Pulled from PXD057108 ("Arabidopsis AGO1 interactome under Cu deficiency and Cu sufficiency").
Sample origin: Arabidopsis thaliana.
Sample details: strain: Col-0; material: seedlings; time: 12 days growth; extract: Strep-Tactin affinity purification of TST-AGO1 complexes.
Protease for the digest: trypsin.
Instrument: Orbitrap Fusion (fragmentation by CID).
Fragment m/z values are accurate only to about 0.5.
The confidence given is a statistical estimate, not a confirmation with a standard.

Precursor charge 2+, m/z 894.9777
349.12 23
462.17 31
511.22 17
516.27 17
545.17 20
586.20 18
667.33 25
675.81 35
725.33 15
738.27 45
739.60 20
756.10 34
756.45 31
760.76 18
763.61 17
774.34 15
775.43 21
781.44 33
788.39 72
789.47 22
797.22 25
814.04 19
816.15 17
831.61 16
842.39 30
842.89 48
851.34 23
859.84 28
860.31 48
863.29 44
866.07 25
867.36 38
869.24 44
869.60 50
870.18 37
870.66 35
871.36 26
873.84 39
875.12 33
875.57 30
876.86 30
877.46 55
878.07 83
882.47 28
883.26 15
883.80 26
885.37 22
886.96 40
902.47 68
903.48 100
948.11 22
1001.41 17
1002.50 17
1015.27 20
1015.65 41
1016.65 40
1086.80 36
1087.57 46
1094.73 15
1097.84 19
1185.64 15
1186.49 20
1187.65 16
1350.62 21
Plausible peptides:
1. SATVSSAVAINPTQISSR | 99%
Molecular formula: C74H129N23O28
Calculated monoisotopic mass: 1787.9377 Da
Share of listed intensity explained: 20%
Backbone bonds with an ion: 8 of 17
Precursor neutral mass: 1787.941 Da
Residues whose order the peaks leave open: S1-A2, T3-A7, P12-Q14, S16-R18
Fragment assignments: y3+ +SSR = 349.12, y4+ +I = 462.17, y7+ +PTQ = 788.39, y8+ +N = 902.47, y9+ +I = 1015.65, y10+ +A = 1086.80, y11+ +V = 1185.64, y16++ = 816.15, b9+ = 774.34, b11+ +IN = 1001.41, b7-H2O+ = 586.20, b9-H2O+ or y15-H2O++ = 756.45, y7+ isotope = 789.47